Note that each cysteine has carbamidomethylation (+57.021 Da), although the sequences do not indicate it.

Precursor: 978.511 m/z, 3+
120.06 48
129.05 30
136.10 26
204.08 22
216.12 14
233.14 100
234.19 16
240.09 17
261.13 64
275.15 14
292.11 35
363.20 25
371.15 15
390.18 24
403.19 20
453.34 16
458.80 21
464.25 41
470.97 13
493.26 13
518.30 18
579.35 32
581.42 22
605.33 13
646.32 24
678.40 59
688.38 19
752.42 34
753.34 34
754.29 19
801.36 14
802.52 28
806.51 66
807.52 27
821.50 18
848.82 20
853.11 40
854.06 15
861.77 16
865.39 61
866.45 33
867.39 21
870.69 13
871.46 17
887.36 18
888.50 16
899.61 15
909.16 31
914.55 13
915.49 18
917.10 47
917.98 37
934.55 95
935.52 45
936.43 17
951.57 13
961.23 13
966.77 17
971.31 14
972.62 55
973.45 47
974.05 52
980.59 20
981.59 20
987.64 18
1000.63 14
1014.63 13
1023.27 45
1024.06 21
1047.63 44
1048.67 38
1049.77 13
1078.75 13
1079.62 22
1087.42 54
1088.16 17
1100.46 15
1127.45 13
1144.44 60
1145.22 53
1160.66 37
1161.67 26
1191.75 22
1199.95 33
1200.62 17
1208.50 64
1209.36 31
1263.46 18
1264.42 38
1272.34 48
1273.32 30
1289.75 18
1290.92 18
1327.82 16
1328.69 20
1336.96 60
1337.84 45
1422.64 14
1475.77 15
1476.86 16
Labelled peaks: 120.06 = immonium F, 233.14 = a2, 261.13 = b2, 363.20 = y3, 390.18 = b3, 464.25 = y4, 518.30 = b4, 579.35 = y5, 646.32 = b5, 678.40 = y6, 802.52 = y13^2, 806.51 = y7, 807.52 = y7 13C, 848.82 = y21^3, 853.11 = y14^2, 871.46 = b7-NH3, 887.36 = b14^2, 917.10 = y15^2, 934.55 = y8, 935.52 = y8 13C, 972.62 = precursor-H2O^3, 987.64 = b8, 1023.27 = y17^2, 1047.63 = y9, 1087.42 = y18^2, 1144.44 = y19^2, 1160.66 = y10, 1161.67 = y10 13C, 1208.50 = y20^2, 1272.34 = y21^2, 1289.75 = y11, 1290.92 = y11 13C, 1336.96 = y22^2, 1475.77 = y12, 1476.86 = y12 13C
Ranking: {"FLEQQNQVLQTKWELLQQVDTSTR selected as M+1": "90%"}
Modifications: none | Intensity explained: 49%

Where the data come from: The biological source of the sample is Homo sapiens. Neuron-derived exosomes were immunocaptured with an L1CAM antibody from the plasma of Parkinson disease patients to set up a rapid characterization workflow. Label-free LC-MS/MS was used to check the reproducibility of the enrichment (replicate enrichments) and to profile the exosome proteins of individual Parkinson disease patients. Recorded for this sample: material: neuron-derived exosomes from blood plasma; clinical group: Parkinson disease; extract: L1CAM immunocapture, S-trap tryptic digest. Proteins were digested with trypsin. The instrument in this experiment was Orbitrap Fusion; ions were fragmented by HCD. Expect fragment mass errors of up to 0.5 m/z.